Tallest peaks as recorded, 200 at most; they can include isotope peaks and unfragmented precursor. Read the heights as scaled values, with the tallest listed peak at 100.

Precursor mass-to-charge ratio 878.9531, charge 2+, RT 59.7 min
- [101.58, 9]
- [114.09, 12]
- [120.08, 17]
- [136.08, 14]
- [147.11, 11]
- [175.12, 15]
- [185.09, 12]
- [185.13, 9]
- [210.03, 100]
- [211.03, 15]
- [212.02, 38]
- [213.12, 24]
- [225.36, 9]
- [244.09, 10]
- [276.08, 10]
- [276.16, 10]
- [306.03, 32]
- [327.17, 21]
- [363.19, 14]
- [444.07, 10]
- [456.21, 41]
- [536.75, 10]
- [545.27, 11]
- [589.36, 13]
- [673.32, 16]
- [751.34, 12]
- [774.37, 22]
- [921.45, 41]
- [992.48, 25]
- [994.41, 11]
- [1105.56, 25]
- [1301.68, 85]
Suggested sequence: [+42.0106]-VANEPVLAFTQGSPER [fairly high, 85%]
Mods: acetylation on the N-terminus | Molecular formula: C77H121N21O26 | Calculated mass: 1755.8792 Da | Backbone bonds with an ion: 10 of 15 | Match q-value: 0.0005 | Protein match: Delta-1-pyrroline-5-carboxylate dehydrogenase, mitochondrial (ALDH4A1, P30038) | Organism: Homo sapiens | Observed mass: 1755.892 Da | Order not fixed by the main ion series: V1-A2, P5-V6, G12-E15
Peak assignments: 114.09 -> a1; 120.08 -> F immonium; 175.12 -> y1; 185.09 -> internal SP; 185.13 -> a2; 213.12 -> b2; 244.09 -> internal NE; 327.17 -> b3; 456.21 -> b4; 545.27 -> y5; 673.32 -> y6; 774.37 -> y7; 921.45 -> y8; 992.48 -> y9; 1105.56 -> y10; 1301.68 -> y12

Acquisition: The origin of the sample is Homo sapiens. Experimental condition: run type: fraction series; material: kidney cortex biopsy, pooled; fraction: gel slice 12. Proteins were proteolysed with trypsin. Mass spectrometer used: Q Exactive HF.